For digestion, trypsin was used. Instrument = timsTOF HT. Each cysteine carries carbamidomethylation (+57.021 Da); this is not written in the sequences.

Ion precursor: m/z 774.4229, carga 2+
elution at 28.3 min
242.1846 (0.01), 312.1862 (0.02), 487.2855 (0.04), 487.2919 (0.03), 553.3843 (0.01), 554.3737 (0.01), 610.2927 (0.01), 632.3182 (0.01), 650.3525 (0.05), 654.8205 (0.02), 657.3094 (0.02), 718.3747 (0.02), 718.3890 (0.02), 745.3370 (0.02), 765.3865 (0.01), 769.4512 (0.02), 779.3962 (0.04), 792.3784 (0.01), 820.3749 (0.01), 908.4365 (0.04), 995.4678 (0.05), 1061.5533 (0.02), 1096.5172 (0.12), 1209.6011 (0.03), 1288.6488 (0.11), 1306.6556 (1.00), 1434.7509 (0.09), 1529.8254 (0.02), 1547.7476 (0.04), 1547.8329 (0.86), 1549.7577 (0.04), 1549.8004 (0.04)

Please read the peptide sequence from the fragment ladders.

A neutral mass of 1546.831 Da follows from the precursor at m/z 774.4229 with charge 2+.

y ladder (C-terminus first), start = water + proton (19.018):
y? 487.2855: +468.2677 = a gap that this step does not resolve
y? 650.3525: +163.0670 = Y
y? 779.3962: +129.0437 = E
y? 908.4365: +129.0403 = E
y? 995.4678: +87.0313 = S
y? 1096.5172: +101.0494 = T
y? 1209.6011: +113.0839 = L/I
y? 1306.6556: +97.0545 = P
y? 1434.7509: +128.0953 = K
MH+ - last y ion: 113.09 = L/I

The b ions, taken from the N-terminus, build up from a proton (1.007):
b2 242.1846: +241.1773 = a mass that would fit K + L/I
b? 769.4512: +527.2666 = a gap that this step does not resolve
b? 1061.5533: +292.1021 = a mass that would fit E + Y
How far from the last b ion to MH+ minus water? 468.27 = a gap that this step does not resolve

Putting the steps together: LKPLTSEEY{468.2677}. This is not a full sequence. Any L could be I.

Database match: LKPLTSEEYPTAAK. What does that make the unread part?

468.2677 = PTAAK (calculated 468.270)
The peptide's calculated mass is 1546.824 Da.

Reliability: very strong
Identified fragments:
242.18,b(2)
487.29,y(5)
650.35,y(6)
657.31,int(PLTSEE)
769.45,b(7)
779.40,y(7)
908.44,y(8)
995.47,y(9)
1061.55,b(9)
1096.52,y(10)
1209.60,y(11)
1288.65,y(12)-H2O
1306.66,y(12)
1434.75,y(13)
1547.83,precursor